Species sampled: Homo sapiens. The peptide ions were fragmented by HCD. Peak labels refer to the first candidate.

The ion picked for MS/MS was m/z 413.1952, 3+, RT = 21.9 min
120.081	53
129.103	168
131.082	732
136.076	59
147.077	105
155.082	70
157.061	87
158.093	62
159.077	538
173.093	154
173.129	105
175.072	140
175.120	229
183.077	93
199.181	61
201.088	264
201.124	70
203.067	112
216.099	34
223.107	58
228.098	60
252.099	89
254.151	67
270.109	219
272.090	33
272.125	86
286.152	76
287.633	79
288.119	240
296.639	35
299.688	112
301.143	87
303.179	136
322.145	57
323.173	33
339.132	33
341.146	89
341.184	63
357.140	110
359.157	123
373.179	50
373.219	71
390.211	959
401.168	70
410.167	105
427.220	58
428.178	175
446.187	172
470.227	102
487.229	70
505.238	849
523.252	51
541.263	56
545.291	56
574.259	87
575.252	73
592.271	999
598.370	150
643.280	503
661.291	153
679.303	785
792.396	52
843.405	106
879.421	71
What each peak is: 592.271 [y5], 390.211 [y3], 505.238 [y4], 679.303 [y6], 131.082 [a2], 159.077 [b2], 201.088 [AE internal], 288.119 [b3], 175.120 [y1], 270.109 [b3-H2O], 428.178 [b5-H2O], 446.187 [b5], 173.093 [AE-CO internal], 661.291 [y6-H2O], 175.072 [SS internal], 303.179 [y2], 359.157 [b4], 203.067 [SD internal], 173.129 [SL-CO internal], 147.077 [SS-CO internal], 183.077 [AE-H2O internal], 341.146 [b4-H2O], 574.259 [y5-H2O], 157.061 [SS-H2O internal], 272.125 [AEA internal], 287.633 [y5-H2O 2+], 286.152 [y2-NH3], 879.421 [y8], 201.124 [SL internal], 487.229 [y4-H2O], 158.093 [y1-NH3], 541.263 [b6-H2O], 296.639 [y5 2+], 216.099 [SQ internal]
Possible identities:
- SAEASLSSDSQR (confidence 99%)
Modifications: none
Chemical formula: C47H80N16O23
Precursor error: +4.5 ppm
Matched intensity: 75%
Backbone bonds with an ion: 10 of 11
Neutral mass: 1236.564 Da